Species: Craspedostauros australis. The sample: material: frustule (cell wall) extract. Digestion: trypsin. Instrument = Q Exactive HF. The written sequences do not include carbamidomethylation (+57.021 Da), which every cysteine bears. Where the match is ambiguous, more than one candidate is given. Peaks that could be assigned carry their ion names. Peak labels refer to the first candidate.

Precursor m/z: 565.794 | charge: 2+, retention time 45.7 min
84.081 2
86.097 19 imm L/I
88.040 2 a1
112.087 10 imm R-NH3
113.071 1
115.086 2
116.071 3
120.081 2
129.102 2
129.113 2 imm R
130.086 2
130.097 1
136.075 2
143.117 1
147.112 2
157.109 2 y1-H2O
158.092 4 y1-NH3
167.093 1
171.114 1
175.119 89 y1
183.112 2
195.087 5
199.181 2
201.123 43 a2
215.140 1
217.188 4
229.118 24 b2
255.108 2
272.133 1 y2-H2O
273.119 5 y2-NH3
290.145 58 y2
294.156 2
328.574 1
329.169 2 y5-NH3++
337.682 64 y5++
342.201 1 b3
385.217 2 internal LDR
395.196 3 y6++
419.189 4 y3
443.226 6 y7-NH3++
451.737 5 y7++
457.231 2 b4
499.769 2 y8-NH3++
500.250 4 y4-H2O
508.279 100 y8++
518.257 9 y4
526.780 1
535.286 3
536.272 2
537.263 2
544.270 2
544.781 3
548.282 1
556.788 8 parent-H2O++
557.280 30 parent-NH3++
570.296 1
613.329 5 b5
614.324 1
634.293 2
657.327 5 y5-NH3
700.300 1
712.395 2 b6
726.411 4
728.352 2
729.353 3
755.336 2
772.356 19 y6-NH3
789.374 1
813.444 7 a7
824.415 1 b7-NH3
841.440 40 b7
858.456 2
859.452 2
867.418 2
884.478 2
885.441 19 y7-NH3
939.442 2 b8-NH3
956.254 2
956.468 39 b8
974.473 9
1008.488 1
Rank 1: DLLDRVEDR, probability 99%
Theoretical neutral mass: 1129.5728 Da; Explained intensity: 87%; Measured neutral mass: 1129.573 Da; Residues the ladder does not order: none